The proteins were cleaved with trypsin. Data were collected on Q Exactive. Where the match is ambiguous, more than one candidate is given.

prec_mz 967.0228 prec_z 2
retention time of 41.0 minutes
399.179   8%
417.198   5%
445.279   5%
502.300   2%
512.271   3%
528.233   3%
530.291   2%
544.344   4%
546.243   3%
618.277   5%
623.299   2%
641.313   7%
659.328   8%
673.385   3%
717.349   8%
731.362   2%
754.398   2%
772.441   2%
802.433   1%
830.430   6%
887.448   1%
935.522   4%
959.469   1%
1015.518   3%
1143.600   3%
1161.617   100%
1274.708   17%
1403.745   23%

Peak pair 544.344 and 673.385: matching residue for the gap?
Observed 129.041, residue mass 129.043, matched to glutamate (E).

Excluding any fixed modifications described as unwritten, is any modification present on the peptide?
Negative.

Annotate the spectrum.
y4 (445.279), y5 +V (544.344), y6 +E (673.385), y8 +YV (935.522), y10 +PE (1161.617), y11 +I (1274.708), y12 +E (1403.745), y14++ +SI (802.433), b4 (417.198), b5 +I (530.291), b6 +E (659.328), y10-H2O (1143.600), b5-H2O (512.271), b6-H2O (641.313), b7-H2O (754.398), internal-PEYVE (618.277), internal-PEYVEV (717.349)

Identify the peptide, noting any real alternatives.
#1 LTDSIEIPEYVEVLGQK: 0.90

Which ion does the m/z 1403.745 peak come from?
The m/z 1403.745 peak is y12, meaning the last 12 residues (EIPEYVEVLGQK), charge 1+.